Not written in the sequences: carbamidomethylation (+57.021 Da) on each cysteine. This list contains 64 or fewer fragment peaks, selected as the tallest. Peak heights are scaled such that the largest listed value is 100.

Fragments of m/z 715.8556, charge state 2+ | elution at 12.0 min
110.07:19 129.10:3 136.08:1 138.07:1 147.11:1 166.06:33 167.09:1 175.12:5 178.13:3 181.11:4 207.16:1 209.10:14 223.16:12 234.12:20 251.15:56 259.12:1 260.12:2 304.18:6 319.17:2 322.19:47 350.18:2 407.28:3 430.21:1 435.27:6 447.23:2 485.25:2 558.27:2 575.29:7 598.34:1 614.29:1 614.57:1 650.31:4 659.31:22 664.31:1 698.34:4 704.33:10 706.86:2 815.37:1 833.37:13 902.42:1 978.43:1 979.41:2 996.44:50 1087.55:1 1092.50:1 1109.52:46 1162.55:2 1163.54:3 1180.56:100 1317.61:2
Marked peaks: 175.12 y1 | 319.17 y3 | 447.23 y4 | 575.29 y5 | 704.33 y6 | 833.37 y7 | 996.44 y8 | 1109.52 y9 | 1180.56 y10 | 1317.61 y11 | 659.31 y11 2+ | 251.15 b2 | 322.19 b3 | 435.27 b4 | 598.34 b5 | 430.21 y4-NH3 | 558.27 y5-NH3 | 815.37 y7-H2O | 978.43 y8-H2O | 979.41 y8-NH3 | 1092.50 y9-NH3 | 1162.55 y10-H2O | 1163.54 y10-NH3 | 650.31 y11-H2O 2+ | 304.18 b3-H2O | 223.16 a2 | 407.28 a4 | 181.11 internal HA-CO | 209.10 internal HA | 485.25 internal HAIY | 110.07 immonium H | 136.08 immonium Y
Suggested sequence: IHAIYEEQQGSR
Certainty: 99%
Elemental formula: C61H95N19O21
Share of listed intensity explained: 85%
Cleavages seen: 10 of 11
Specificity: one end was not made by the enzyme
Residues the ladder does not order: G10-S11

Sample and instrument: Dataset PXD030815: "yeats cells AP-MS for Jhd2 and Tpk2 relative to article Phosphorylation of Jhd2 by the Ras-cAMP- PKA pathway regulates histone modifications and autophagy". The biological material was derived from Saccharomyces cerevisiae. The sample: material: affinity-purified protein complexes from cell lysate; medium: YPD rich medium; time: grown to OD600 1.0; extract: anti-FLAG or IgG bead affinity purification, on-bead trypsin digest. Protein digestion was performed with trypsin. The measurements used Q Exactive HF as the mass spectrometer and HCD for fragmentation.